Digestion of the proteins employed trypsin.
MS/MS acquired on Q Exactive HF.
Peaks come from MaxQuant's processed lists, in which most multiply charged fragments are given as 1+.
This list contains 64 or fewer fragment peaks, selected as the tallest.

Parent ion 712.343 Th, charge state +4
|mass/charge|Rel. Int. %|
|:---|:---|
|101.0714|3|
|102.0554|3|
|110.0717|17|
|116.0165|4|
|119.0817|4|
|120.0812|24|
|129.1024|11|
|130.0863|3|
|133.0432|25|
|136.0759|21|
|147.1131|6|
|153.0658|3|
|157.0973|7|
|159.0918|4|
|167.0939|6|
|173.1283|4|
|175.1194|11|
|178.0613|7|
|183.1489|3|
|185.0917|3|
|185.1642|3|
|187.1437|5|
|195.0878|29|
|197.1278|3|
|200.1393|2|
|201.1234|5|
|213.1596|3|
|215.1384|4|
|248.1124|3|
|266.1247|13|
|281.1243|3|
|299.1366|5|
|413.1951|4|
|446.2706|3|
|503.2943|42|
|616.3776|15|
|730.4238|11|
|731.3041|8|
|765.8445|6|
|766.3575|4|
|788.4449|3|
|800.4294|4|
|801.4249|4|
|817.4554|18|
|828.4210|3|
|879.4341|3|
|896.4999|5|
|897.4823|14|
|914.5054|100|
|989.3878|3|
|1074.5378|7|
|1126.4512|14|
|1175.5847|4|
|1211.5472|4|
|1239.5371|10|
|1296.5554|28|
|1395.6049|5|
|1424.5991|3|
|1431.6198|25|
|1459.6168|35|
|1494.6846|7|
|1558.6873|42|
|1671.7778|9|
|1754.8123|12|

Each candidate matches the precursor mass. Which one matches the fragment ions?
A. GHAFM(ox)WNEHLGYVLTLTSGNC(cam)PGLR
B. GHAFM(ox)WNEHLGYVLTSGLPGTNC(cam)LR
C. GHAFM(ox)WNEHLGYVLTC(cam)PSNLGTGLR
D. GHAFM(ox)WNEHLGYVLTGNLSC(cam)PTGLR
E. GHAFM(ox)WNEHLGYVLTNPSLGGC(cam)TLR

Selected: C, GHAFM(ox)WNEHLGYVLTC(cam)PSNLGTGLR.

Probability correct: 0.98
Peak identities:
mz,ion
102.06,imm. E
110.07,imm. H
120.08,imm. F
133.04,imm. C(cam)
136.08,imm. Y
157.10,internal PS-CO
159.09,imm. W
167.09,a(2)
175.12,y(1)
185.09,internal PS
185.16,internal VL-CO
187.14,internal LT-CO
195.09,b(2)
197.13,internal LT-H2O
213.16,internal VL
215.14,internal LT
248.11,b(3)-H2O
266.12,b(3)
281.12,internal PSN-H2O
299.14,internal PSN
413.20,b(4)
446.27,y(4)
503.29,y(5)
616.38,y(6)
730.42,y(7)
800.43,y(8)-NH3
817.46,y(8)
896.50,y(9)-H2O
897.48,y(9)-NH3
914.51,y(9)
989.39,b(8)
1074.54,y(10)
1126.45,b(9)
1175.58,y(11)
1211.55,a(10)
1239.54,b(10)
1296.56,b(11)
1431.62,a(12)
1459.62,b(12)
1494.68,b(13)-CH4SO
1558.69,b(13)
1671.78,b(14)
1754.81,b(15)-H2O